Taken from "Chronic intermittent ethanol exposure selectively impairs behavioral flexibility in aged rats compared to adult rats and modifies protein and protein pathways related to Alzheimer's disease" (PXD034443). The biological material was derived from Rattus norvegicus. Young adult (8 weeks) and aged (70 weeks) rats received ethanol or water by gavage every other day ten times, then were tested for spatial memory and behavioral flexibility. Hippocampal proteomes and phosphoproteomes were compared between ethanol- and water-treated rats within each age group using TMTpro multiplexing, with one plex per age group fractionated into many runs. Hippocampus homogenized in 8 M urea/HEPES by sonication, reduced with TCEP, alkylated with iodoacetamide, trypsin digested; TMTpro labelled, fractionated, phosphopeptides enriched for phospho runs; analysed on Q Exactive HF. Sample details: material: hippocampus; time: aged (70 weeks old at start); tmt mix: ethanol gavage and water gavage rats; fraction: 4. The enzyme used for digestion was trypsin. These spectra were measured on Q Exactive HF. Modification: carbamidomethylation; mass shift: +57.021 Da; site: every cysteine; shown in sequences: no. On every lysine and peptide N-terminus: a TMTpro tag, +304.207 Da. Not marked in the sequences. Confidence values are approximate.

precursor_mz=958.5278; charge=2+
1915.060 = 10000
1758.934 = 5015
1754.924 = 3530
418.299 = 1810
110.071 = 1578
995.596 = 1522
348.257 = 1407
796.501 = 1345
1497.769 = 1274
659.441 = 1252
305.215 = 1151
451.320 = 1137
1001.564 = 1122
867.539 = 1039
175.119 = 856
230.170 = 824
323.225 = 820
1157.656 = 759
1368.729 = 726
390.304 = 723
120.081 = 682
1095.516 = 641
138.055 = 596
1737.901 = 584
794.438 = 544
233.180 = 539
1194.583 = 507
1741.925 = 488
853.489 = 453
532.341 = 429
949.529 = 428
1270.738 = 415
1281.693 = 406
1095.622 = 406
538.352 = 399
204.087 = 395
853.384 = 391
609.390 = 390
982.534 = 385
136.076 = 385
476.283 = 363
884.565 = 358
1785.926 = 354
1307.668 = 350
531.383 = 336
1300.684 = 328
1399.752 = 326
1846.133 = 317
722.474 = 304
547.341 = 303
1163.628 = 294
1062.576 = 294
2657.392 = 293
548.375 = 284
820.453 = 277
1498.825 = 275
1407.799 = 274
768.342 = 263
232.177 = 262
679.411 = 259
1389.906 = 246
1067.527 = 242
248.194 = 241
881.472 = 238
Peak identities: 451.320 y1 +K, 538.352 y2 +S, 609.390 y3 +A, 722.474 y4 +L, 532.341 y7²⁺ +LEV, 418.299 b1 +I, 853.384 b4 +CCD, 1095.516 b6 +LE, 1194.583 b7 +V, 1307.668 b8 +L, 390.304 a1, 1067.527 a6, 949.529 prec-H2O²⁺, 305.215 cleaved tag
Candidate: ICCDLEVLASK (prob. 90%)
Chemical formula: C70[13C]14H144N16[15N]4O25S2
Calculated mass: 1915.0404 Da
Matched intensity: 16%
Backbone bonds with an ion: 7 of 10
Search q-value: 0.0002
Precursor neutral mass: 1915.041 Da
Residues whose order the peaks leave open: C2-D4, L5-E6
Apparently also in the isolation window: IESWLETHVVLER (2+), giving 175.119 y1, 547.341 b2, 820.453 b4, 853.489 y7, 982.534 y8, 1062.576 b6, 1095.622 y9, 1163.628 b7, 1281.693 y10, 1300.684 b8, 1368.729 y11, 1399.752 b9, 1497.769 y12, 1498.825 b10